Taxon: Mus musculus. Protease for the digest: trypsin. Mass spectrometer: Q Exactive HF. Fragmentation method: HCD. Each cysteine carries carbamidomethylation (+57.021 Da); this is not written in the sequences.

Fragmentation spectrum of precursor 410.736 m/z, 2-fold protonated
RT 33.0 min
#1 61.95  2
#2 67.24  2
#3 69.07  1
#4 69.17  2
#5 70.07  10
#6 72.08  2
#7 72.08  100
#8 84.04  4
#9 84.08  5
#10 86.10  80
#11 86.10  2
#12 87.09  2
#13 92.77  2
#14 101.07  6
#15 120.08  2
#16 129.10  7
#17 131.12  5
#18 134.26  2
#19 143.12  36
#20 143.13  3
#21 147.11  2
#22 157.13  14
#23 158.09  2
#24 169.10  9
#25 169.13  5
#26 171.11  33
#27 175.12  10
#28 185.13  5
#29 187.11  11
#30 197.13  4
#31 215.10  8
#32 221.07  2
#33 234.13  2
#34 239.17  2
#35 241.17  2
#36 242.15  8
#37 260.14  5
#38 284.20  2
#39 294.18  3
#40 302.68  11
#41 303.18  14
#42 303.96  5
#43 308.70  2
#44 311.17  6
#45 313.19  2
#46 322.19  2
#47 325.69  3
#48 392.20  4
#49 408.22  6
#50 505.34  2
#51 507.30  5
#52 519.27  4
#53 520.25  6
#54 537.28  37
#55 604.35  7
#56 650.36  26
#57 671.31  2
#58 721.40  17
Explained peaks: y1 175.12, y2 322.19, y4 537.28, y5 650.36, y5²⁺ 325.69, y6 721.40, b2 171.11, b3 284.20, y1-NH3 158.09, y3-NH3 392.20, y4-H2O 519.27, y4-NH3 520.25, y4-H2O²⁺ 260.14, a2 143.12, int. AI-CO 157.13, int. AI 185.13, int. AIQ 313.19, imm. V 72.08, imm. Q-NH3 84.04, imm. L/I 86.10, imm. Q 101.07, imm. F 120.08
Interpretation: VAIQSFR [98%]
Modified residues: none; Molecular formula: C37H61N11O10; Calculated mass: 819.4603 Da; Protein's organism: Mus musculus; Neutral mass: 819.457 Da